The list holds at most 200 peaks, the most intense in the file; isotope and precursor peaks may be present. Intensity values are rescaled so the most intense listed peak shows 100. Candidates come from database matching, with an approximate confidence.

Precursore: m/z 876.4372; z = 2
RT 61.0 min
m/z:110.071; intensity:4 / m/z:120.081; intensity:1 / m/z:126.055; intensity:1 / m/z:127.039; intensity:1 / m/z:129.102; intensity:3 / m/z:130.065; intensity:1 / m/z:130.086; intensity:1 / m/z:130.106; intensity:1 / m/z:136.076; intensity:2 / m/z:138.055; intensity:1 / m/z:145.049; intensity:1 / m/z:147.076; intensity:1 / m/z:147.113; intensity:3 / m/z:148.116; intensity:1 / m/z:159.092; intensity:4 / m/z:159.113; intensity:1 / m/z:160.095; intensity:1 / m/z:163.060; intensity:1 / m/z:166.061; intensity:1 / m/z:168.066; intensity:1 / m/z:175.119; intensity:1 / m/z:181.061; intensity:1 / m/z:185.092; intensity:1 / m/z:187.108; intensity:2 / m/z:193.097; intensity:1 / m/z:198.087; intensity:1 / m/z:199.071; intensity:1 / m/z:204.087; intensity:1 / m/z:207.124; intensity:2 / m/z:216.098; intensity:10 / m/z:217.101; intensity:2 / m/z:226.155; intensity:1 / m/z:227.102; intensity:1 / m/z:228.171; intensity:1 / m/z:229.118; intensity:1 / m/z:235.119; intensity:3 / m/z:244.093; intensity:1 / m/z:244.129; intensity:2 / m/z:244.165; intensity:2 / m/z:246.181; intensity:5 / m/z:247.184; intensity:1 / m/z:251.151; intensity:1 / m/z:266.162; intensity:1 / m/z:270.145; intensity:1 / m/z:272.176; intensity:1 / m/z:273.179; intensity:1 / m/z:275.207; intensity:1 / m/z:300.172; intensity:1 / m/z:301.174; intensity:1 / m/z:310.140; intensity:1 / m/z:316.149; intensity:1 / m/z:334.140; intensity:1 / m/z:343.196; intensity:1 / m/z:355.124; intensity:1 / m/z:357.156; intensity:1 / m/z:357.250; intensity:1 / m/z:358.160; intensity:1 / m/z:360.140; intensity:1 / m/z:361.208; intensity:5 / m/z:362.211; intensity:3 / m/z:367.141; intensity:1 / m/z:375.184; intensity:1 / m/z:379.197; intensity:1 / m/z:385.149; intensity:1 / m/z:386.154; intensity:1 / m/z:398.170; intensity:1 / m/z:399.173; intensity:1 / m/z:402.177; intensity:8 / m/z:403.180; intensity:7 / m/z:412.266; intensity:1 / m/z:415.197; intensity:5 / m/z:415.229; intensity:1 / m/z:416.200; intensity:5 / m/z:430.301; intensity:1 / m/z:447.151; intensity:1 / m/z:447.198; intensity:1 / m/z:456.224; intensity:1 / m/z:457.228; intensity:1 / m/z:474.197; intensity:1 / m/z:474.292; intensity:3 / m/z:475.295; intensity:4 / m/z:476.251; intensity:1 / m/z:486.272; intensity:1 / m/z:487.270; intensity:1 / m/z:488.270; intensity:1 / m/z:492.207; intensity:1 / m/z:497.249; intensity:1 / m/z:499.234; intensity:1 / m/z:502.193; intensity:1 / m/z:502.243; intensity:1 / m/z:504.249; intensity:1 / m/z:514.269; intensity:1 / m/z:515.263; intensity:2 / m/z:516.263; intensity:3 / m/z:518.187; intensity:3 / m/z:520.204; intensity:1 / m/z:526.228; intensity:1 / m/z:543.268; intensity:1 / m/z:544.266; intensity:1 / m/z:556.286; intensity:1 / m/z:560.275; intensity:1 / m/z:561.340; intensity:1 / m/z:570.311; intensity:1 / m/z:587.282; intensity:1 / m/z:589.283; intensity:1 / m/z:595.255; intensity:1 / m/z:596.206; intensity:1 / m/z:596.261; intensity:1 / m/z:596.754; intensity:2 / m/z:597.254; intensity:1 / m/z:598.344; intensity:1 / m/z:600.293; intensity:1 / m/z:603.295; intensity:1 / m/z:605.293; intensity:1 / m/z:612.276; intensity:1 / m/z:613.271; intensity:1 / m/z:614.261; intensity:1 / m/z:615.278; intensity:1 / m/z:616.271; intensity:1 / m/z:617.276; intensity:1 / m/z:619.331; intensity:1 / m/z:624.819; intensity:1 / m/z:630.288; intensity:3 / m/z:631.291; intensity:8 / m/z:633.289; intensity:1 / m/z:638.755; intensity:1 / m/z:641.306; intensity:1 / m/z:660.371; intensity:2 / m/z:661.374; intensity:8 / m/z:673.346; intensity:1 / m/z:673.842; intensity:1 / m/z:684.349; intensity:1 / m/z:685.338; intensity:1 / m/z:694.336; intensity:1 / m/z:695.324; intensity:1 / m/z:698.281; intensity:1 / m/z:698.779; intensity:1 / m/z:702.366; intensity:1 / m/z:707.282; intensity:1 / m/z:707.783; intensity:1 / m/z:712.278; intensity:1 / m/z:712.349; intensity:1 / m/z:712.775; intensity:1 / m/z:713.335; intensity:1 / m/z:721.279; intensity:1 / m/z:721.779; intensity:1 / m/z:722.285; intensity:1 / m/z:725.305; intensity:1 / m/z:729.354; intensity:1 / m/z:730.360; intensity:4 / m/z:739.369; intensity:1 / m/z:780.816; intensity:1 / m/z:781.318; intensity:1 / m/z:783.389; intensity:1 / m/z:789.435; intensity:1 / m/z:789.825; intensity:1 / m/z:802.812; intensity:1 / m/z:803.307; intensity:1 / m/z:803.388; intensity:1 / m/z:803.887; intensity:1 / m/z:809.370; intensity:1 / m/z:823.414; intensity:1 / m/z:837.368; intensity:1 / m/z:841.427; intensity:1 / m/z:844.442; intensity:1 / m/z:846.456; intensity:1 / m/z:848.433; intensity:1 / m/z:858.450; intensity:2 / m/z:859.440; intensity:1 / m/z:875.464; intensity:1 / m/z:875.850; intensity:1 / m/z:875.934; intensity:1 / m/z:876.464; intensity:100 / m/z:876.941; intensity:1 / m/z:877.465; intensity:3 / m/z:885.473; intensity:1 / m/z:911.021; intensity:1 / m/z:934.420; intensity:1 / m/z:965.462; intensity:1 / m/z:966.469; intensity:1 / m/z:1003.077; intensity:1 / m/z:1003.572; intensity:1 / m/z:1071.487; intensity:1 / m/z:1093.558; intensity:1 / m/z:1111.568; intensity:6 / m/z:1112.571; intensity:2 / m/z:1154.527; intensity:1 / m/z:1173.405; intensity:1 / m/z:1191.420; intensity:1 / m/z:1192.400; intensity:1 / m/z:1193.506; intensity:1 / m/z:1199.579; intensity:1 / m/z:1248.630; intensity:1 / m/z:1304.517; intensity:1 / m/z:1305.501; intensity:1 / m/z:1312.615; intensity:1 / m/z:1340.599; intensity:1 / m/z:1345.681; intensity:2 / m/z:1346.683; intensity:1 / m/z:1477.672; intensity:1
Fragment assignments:
110.071 → immonium H
129.102 → y(1)-H2O+
130.086 → y(1)-NH3+
130.106 → y(1)-H2O+ isotope
136.076 → immonium Y
147.113 → y(1)+
148.116 → y(1)+ isotope
159.092 → immonium W
159.113 → a(2)+
160.095 → immonium W isotope
187.108 → b(2)+
244.129 → b(3)+
275.207 → y(2)+
412.266 → y(3)+
476.251 → a(5)+
504.249 → b(5)+
556.286 → y(8)++
598.344 → y(4)+
624.819 → y(9)++
641.306 → b(6)+
673.346 → y(10)++
673.842 → y(10)++ isotope
783.389 → y(12)++
803.388 → b(13)++
803.887 → b(13)++ isotope
837.368 → int. PEWTWH
885.473 → y(6)+
1093.558 → y(8)-H2O+
1111.568 → y(8)+
1112.571 → y(8)+ isotope
1154.527 → b(10)+
1248.630 → y(9)+
1312.615 → a(11)+
1340.599 → b(11)+
1345.681 → y(10)+
1346.683 → y(10)+ isotope
1477.672 → b(12)+
Best match: SVGYPHPEWTWHKK (99%)
Molecular formula: C84H114N22O20
Theoretical neutral mass: 1750.8580 Da
Share of listed intensity explained: 14%
Backbone bonds with an ion: 10 of 13
Protein match: Neuroplastin (NPTN, A0A3Q1LL79)
Order taken from the database: S1-V2, P7-E8, W9-T10

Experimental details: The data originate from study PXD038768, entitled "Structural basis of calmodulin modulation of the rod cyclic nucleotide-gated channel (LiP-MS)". The specimen is from Bos taurus. Proteolysis was carried out with trypsin. Recorded with HCD fragmentation (instrument: Orbitrap Exploris 480).